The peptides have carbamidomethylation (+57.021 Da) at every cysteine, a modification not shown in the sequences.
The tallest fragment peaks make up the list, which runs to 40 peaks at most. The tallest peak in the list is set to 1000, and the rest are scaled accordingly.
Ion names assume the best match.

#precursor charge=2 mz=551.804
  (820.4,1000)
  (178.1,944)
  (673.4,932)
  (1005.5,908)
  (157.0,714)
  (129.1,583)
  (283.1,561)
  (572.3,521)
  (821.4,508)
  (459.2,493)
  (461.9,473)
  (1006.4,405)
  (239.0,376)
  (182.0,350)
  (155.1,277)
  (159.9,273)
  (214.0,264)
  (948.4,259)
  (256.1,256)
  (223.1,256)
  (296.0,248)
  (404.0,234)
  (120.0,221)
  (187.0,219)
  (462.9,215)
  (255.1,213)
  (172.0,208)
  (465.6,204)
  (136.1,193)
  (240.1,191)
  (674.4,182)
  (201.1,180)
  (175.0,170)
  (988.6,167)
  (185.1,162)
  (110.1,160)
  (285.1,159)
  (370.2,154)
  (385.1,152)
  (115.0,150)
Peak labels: 120.0 is F immonium | 155.1 is b2 | 157.0 is y1-H2O | 175.0 is y1 | 255.1 is a3 | 283.1 is b3 | 459.2 is y4 | 572.3 is y5 | 673.4 is y6 | 674.4 is y6 13C | 820.4 is y7 | 821.4 is y7 13C | 948.4 is y8 | 1005.5 is y9 | 1006.4 is y9 13C
Leading candidate: PGQFTLGNIR - near certain, 99%
Matched intensity: 52%; Bond coverage: 7 of 9; Precursor neutral mass: 1101.593 Da

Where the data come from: The digestion used trypsin. Peptide fragmentation: HCD. Low-resolution MS/MS; allow 0.5 m/z on fragment masses.